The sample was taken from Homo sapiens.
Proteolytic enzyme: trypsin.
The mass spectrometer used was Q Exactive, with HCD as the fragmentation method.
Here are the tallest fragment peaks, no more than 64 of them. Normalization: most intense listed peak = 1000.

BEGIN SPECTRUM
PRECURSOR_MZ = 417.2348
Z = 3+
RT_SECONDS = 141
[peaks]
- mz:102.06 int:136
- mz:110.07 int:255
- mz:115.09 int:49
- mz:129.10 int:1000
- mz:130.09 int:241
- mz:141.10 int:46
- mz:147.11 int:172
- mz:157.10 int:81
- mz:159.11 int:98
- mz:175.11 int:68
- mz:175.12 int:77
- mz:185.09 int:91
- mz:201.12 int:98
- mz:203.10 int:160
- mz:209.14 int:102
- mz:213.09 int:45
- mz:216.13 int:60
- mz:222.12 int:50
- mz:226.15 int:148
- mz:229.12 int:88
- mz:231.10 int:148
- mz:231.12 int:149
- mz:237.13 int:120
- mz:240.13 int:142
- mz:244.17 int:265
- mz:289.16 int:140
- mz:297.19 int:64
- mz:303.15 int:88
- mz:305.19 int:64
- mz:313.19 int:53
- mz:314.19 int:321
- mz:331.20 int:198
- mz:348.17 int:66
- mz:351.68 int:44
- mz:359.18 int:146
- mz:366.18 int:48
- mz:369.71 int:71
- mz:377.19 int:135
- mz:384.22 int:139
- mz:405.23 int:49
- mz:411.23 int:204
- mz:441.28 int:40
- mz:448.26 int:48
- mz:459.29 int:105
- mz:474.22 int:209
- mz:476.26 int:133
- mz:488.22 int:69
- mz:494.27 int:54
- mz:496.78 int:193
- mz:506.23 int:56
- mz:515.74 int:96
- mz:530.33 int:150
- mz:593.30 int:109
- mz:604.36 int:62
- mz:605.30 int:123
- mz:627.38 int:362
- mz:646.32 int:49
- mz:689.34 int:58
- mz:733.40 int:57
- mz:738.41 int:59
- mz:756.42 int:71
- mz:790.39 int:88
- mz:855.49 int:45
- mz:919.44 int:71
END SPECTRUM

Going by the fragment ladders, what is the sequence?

The precursor m/z of 417.2348 at charge 3+ translates to a neutral mass of 1248.683 Da.

With water plus a proton (19.018) as the starting point, the y ladder from the C-terminus reads:
y1 147.11: +128.09 = K
y2 244.17: +97.06 = P
y3 331.20: +87.03 = S
y4 459.29: +128.09 = K
y5 530.33: +71.04 = A
y6 627.38: +97.05 = P
y7 756.42: +129.04 = E
y8 855.49: +99.07 = V
What remains between the final y ion and the whole peptide (MH+)? 394.20 = a gap that this step does not resolve

Combined: [gap 394.20]VEPAKSPK. These steps give only the mass of each gap.

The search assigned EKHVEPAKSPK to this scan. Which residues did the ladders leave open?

394.20: EKH, 394.196 by calculation
The peptide's calculated mass is 1248.683 Da.

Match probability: 99%
Labelled peaks: y1-H2O (129.10), y6 (627.38), y6++ (314.19), y2 (244.17), Imm-H (110.07), y1-NH3 (130.09), prec-H2O+++ (411.23), y3 (331.20), y9++ (496.78), y1 (147.11), y5 (530.33), y2-H2O (226.15), b2-H2O (240.13), int(PAKS) (384.22), a1 (102.06), b3-H2O (377.19), b4-H2O (476.26), b5-H2O (605.30), int(HV) (237.13), y4 (459.29), int(HV-CO) (209.14), int(VE-CO) (201.12), int(SP) (185.09), int(VE) (229.12), b5-H2O++ (303.15), y3-H2O++ (157.10), y7 (756.42), y7-H2O++ (369.71), int(HVE-H2O) (348.17), y6-H2O++ (305.19), int(PAK) (297.19), int(KS) (216.13), y7-H2O (738.41), b4 (494.27), y3-H2O (313.19), int(HVE) (366.18), y8 (855.49), b6-H2O++ (351.68), y4-H2O (441.28)
Another precursor seems to contribute: TTEETSKPKDD, charge 3, m/z 417.53; its peaks: b2 (203.10), y4 (474.22), y6 (689.34), y7 (790.39), y8 (919.44)